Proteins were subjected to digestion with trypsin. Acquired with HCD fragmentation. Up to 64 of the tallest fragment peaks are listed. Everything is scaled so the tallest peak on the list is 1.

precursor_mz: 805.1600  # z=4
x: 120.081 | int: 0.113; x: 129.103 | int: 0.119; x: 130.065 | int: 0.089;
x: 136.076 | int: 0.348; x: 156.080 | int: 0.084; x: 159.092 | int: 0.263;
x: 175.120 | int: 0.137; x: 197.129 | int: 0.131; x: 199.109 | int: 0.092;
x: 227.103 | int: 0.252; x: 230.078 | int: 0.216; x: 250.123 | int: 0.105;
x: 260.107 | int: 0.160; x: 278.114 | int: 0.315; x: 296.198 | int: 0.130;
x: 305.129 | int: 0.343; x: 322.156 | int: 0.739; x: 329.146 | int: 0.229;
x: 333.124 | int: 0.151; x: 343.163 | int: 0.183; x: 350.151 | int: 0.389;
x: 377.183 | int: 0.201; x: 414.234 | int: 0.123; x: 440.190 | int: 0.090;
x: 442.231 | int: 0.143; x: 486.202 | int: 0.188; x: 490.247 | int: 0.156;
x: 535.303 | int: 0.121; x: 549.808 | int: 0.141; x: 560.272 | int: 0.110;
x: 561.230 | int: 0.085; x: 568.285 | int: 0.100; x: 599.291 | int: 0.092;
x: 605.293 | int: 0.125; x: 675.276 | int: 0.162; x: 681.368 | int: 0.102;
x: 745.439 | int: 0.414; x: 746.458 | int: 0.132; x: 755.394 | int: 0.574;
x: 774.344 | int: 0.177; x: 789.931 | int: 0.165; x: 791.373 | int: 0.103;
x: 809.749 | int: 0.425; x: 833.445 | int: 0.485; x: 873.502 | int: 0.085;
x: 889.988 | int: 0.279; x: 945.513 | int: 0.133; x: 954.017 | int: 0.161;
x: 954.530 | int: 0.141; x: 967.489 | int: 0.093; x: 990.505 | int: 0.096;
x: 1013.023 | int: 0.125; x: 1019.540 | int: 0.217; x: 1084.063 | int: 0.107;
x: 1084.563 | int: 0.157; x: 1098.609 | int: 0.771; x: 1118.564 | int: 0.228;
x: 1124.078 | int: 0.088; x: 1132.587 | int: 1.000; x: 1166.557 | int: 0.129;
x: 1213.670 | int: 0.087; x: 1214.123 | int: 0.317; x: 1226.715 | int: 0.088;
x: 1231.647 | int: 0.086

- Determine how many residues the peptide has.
  Its length is 27 residues.

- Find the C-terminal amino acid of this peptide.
  Arginine (R).

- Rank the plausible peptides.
  WYLDNVYPEMQISGSHAKPQQPIFVNR, probability 99%

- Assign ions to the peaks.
  120.081: immonium F; 136.076: immonium Y; 159.092: immonium W; 175.120: y1; 199.109: int(PE-CO); 227.103: int(PE); 230.078: int(DN); 260.107: int(MQ); 322.156: a2; 329.146: int(DNV); 343.163: int(LDN); 350.151: b2; 377.183: int(NVY); 442.231: int(LDNV); 486.202: int(PEMQ); 535.303: y4; 549.808: y9^2+; 599.291: int(PEMQI); 675.276: b5-NH3; 745.439: y6; 755.394: y20^3+; 774.344: b6-NH3; 789.931: y14^2+; 791.373: b6; 809.749: y21^3+; 833.445: y15^2+; 873.502: y7; 889.988: y16^2+; 945.513: y17-NH3^2+; 954.017: y17^2+; 1019.540: y18^2+; 1084.063: y19^2+; 1084.563: y19^2+ isotope; 1098.609: y9; 1124.078: y20-NH3^2+; 1132.587: y20^2+; 1214.123: y21^2+; 1226.715: y10

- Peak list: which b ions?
  b2 and b6.

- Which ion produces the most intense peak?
  Identity of m/z 1132.587: y20^2+ - the last 20 residues (PEMQISGSHAKPQQPIFVNR), charge 2+.

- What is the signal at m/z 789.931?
  Identity of m/z 789.931: y14^2+ - the last 14 residues (GSHAKPQQPIFVNR), charge 2+.

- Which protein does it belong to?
  Polypeptide N-acetylgalactosaminyltransferase 11 (GALNT11, Q8NCW6), residues 446 to 472.